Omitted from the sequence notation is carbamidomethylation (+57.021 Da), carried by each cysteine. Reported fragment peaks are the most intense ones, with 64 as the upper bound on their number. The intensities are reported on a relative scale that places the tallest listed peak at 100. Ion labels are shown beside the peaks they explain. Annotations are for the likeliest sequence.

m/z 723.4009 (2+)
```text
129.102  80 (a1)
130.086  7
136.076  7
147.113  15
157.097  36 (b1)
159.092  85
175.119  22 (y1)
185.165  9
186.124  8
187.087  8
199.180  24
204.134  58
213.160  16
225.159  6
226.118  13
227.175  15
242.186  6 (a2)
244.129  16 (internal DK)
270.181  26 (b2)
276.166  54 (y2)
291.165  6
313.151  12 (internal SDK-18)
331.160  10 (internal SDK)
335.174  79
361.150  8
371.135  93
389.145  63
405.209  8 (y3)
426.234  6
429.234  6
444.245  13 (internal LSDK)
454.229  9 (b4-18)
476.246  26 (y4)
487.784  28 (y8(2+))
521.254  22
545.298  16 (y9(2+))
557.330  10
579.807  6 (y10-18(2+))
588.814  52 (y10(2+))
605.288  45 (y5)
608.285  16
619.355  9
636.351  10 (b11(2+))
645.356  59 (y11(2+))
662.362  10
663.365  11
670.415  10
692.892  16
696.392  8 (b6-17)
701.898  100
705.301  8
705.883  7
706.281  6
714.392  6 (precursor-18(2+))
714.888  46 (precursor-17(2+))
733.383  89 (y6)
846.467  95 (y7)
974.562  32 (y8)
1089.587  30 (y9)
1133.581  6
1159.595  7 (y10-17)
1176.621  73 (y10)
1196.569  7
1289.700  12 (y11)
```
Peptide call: [Carbamyl]-LLSDKLKEAETR (0.99)
Chemical formula: C61H108N18O22; Error: -0.9 ppm; Bonds covered: 11 of 11; Protein: Tropomyosin alpha-4 chain (TPM4, P67936); Protein positions: 191-202; Taxon: Homo sapiens; Order not shown by the fragments: none

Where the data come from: The origin of the sample is Homo sapiens. Experimental condition: clinical group: histologically normal; time: fetal; material: testis; extract: basic reversed-phase peptide fractionation; method: basic reversed-phase fractionation, LTQ Orbitrap Elite; fraction: 01. The sample was digested using trypsin. Which fragmentation method? HCD.